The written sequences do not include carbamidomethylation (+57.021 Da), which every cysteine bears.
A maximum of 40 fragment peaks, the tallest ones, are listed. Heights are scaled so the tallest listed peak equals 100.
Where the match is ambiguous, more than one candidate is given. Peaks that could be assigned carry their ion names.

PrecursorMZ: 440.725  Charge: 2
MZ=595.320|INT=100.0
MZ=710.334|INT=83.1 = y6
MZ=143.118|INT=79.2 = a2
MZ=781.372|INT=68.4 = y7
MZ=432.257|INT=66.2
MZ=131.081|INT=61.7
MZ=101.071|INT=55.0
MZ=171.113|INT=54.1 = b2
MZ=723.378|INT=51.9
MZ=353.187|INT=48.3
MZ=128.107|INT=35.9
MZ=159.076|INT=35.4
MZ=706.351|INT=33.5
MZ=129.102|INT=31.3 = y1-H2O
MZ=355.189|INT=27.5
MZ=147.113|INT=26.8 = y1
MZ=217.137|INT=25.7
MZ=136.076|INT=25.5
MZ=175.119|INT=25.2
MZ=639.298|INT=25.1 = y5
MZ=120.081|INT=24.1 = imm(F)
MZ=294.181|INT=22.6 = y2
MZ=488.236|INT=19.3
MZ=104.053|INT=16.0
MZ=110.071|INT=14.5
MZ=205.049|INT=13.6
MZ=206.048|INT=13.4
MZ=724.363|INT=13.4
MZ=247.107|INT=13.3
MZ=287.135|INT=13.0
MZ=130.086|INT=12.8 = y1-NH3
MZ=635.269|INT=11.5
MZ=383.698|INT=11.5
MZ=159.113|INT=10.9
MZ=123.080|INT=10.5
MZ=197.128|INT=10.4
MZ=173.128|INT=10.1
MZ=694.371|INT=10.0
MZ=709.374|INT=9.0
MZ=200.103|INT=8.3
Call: VAASEEFK
Match confidence: secure
Modified residues: none
Formula: C39H61N9O14
Theoretical neutral mass: 879.4338 Da
Explained intensity: 35%
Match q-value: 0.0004
Observed mass: 879.435 Da
Order not shown by the fragments: S4-E6

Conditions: The peptides come from proteins digested with trypsin. Fragmentation was carried out by HCD, with Orbitrap Exploris 480 as the instrument.